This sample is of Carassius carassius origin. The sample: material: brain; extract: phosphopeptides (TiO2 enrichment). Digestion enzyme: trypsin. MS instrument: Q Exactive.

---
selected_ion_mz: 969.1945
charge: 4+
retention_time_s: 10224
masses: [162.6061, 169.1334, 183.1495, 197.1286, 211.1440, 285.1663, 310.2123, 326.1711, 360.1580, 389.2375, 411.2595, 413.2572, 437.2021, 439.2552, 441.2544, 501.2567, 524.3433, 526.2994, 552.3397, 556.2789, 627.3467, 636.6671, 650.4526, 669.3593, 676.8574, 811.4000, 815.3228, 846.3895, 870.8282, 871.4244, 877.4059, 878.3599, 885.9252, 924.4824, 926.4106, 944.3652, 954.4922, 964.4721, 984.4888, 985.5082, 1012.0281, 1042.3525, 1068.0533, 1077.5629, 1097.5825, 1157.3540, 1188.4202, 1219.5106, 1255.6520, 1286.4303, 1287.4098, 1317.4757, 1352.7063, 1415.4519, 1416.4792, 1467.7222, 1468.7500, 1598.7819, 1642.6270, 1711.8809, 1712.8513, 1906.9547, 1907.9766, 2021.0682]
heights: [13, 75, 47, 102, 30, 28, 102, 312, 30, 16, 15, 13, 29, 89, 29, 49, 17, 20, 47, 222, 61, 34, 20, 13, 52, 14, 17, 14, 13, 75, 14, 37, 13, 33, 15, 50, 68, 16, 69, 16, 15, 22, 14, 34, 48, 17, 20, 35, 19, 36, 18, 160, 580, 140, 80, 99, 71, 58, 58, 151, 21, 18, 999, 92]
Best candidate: RQS[+79.9663]FS[+79.9663]FEDEEPLDLLPVLMDPSALLEDTHIEK (0.99)
Modified residues: phosphorylation on S3 and phosphorylation on S5 | Chemical formula: C165H259N39O62P2S | Monoisotopic mass: 3872.7509 Da | Explained intensity: 88% | Bond coverage: 19 of 31 | From protein: Nuclear receptor coactivator 7-like isoform X1 (LOC113120555, A0A6P6RM81) | Residues: 581-612 | Measured neutral mass: 3872.749 Da
Peak assignments: 389.2375 y3 | 526.2994 y4 | 627.3467 y5 | 871.4244 y7 | 984.4888 y8 | 1097.5825 y9 | 1255.6520 y11 | 1352.7063 y12 | 676.8574 y12++ | 1467.7222 y13 | 1598.7819 y14 | 1711.8809 y15 | 1907.9766 y17 | 954.4922 y17++ | 636.6671 y17+++ | 2021.0682 y18 | 285.1663 b2 | 1042.3525 b7 | 1157.3540 b8 | 1286.4303 b9 | 1415.4519 b10 | 870.8282 b13++ | 501.2567 b4-H3PO4 | 815.3228 b6-H3PO4 | 944.3652 b7-H3PO4 | 1188.4202 b9-H3PO4 | 1317.4757 b10-H3PO4 | 1642.6270 b13-H3PO4 | 878.3599 b14-H3PO4++ | 169.1334 int PV-CO | 183.1495 int PL-CO | 197.1286 int PV | 211.1440 int PL | 310.2123 int LPV | 326.1711 int PLD | 360.1580 int LMD | 439.2552 int PLDL | 441.2544 int PVLM | 552.3397 int PLDLL | 556.2789 int PVLMD